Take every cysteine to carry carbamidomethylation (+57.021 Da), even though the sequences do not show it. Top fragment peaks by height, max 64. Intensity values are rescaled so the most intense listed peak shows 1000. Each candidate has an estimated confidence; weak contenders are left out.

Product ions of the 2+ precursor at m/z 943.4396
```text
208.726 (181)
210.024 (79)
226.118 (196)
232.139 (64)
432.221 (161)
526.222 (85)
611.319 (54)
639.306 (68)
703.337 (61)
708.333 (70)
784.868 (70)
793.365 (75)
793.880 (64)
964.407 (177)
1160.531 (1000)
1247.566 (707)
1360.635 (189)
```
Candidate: ADGGPQLSPVTCGVDAEGR
Est. probability: 0.90
Alternative assignments: n/a
Chemical formula: C76H124N24O30S; Theoretical neutral mass: 1884.8636 Da; Error: +0.6 ppm; Share of listed intensity explained: 89%; Cleavages seen: 8 of 18; Measured neutral mass: 1884.865 Da
Identified fragments:
1160.531	y11
1247.566	y12
226.118	int(PQ)
1360.635	y13
964.407	y9
432.221	y4
526.222	b6
793.365	y15 2+
708.333	b8-H2O
784.868	y15-NH3 2+
639.306	b7
232.139	y2
703.337	y7

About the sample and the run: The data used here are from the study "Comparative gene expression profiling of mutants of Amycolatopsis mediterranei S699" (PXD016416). The sample is from Amycolatopsis mediterranei S699. Proteome profiling compares wild type Amycolatopsis mediterranei S699 with the mutant DCO#34, which produces 24-desmethylrifamycin B, at 42 h and 96 h of growth to study how rifamycin and its analog are made. A strain that does not produce the analog serves as negative control. Sample details: material: cells. The digestion used trypsin. Measured on Q Exactive.